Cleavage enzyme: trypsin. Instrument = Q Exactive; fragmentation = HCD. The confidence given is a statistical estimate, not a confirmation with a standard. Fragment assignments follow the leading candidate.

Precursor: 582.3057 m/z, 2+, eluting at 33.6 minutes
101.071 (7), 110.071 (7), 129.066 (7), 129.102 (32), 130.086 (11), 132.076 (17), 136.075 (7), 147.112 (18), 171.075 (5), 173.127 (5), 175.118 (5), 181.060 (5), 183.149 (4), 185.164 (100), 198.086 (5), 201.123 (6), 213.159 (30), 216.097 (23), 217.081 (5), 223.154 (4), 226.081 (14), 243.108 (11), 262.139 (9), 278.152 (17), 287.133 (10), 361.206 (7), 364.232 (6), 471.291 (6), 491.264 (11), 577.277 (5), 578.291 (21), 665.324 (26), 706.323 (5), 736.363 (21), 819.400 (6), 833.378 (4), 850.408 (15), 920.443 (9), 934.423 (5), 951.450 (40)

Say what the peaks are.
y1 (147.112), y2 (278.152), y5 (491.264), y6 (578.291), y7 (665.324), y8 (736.363), y9 (850.408), y10 (951.450), b2 (213.159), y1-H2O (129.102), y1-NH3 (130.086), y9-NH3 (833.378), y10-NH3 (934.423), a2 (185.164), int. VT-CO (173.127), int. TN-H2O (198.086), int. VT (201.123), int. TN (216.097), int. TNA (287.133)

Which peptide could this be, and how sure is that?
* LVTNASSGGVMK: 0.99

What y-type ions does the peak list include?
y1, y2, y5, y6, y7, y8, y9 and y10.

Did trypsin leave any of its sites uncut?
Missed sites: 0.

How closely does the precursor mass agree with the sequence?
Since the calculated m/z is 582.3081, the error works out to -4.1 ppm.

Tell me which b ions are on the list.
b2.